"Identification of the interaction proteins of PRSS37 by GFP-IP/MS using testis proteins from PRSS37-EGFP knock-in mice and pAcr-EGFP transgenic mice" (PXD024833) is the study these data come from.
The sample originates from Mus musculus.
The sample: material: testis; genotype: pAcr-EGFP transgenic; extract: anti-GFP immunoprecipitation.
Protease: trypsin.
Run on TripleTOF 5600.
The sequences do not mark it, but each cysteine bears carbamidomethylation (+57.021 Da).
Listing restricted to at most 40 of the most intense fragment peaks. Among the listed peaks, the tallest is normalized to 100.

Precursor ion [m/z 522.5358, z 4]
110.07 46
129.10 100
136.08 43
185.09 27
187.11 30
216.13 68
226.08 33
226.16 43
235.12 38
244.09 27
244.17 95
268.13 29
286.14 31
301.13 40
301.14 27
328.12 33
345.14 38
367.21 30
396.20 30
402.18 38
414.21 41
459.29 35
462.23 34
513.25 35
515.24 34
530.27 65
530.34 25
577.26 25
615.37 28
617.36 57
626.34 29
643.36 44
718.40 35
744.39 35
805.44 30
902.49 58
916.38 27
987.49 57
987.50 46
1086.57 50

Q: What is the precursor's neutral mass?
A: 2086.114 Da; that is (m/z − 1.00728) times 4.

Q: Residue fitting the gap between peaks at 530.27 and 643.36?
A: The residue mass of leucine or isoleucine (L/I) is 113.08, which matches the gap of 113.09.

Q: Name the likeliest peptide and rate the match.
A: KTHYLTQDVVPSTSASKPK (prob. 99%)

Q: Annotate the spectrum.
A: 244.17: y2, 459.29: y4, 530.34: y5, 617.36: y6, 718.40: y7, 805.44: y8, 902.49: y9, 367.21: b3, 530.27: b4, 643.36: b5, 744.39: b6, 987.49: b8, 1086.57: b9, 129.10: y1-H2O, 513.25: b4-NH3, 626.34: b5-NH3, 185.09: int. PS, 216.13: int. SK, 244.09: int. QD, 268.13: int. PST-H2O, 286.14: int. PST, 301.13: int. HY, 345.14: int. TQD, 402.18: int. THY, 414.21: int. HYL, 110.07: imm(H), 136.08: imm(Y)

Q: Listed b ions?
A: b3, b4, b5, b6, b8 and b9.